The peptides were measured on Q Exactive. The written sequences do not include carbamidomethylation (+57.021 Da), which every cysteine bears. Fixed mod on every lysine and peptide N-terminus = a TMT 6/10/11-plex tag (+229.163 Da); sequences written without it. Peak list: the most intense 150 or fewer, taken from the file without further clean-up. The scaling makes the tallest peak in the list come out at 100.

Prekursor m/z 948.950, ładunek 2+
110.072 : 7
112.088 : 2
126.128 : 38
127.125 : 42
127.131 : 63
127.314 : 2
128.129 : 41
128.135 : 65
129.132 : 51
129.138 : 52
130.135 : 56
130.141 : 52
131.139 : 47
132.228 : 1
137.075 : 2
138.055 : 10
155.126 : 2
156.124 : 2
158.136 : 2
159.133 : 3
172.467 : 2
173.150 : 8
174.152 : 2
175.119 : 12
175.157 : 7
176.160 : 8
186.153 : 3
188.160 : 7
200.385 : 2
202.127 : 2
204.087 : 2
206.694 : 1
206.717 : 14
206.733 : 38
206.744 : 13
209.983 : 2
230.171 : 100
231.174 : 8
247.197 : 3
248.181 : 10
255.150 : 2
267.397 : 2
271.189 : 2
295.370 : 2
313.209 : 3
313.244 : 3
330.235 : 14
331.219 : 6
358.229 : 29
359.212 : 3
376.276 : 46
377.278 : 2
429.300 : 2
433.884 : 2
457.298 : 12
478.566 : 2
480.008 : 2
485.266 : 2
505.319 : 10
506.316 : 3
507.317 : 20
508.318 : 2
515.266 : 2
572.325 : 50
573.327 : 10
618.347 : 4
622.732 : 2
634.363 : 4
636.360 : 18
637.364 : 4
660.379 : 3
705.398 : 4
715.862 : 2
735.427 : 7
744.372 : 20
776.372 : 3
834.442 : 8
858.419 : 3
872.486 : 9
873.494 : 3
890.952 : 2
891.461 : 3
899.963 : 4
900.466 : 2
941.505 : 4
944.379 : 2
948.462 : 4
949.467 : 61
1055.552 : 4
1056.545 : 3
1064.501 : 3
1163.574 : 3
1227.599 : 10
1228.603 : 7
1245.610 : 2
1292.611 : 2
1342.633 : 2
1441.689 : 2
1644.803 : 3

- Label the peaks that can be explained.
  110.072 → imm(H)
126.128 → tag reporter
127.125 → tag reporter
127.131 → tag reporter
128.129 → tag reporter
128.135 → tag reporter
129.132 → tag reporter
129.138 → tag reporter
130.135 → tag reporter
130.141 → tag reporter
131.139 → tag reporter
230.171 → whole tag
231.174 → whole tag isotope
330.235 → a1
358.229 → b1
376.276 → y1
377.278 → y1 isotope
429.300 → a2
457.298 → b2
507.317 → y2
508.318 → y2 isotope
572.325 → b3
573.327 → b3 isotope
618.347 → y3-H2O
636.360 → y3
637.364 → y3 isotope
735.427 → y4
744.372 → b5
858.419 → b6
872.486 → y5
873.494 → y5 isotope
899.963 → precursor-H3PO4++
900.466 → precursor-H3PO4++ isotope
941.505 → y6-H3PO4
1055.552 → y7-H3PO4
1056.545 → y7-H3PO4 isotope
1064.501 → b8-H3PO4
1163.574 → b9-H3PO4
1227.599 → y9-H3PO4
1228.603 → y9-H3PO4 isotope
1292.611 → b10-H3PO4
1342.633 → y10-H3PO4
1441.689 → y11-H3PO4

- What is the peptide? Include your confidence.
  QVDGDNS(ph)HVEMK (0.99)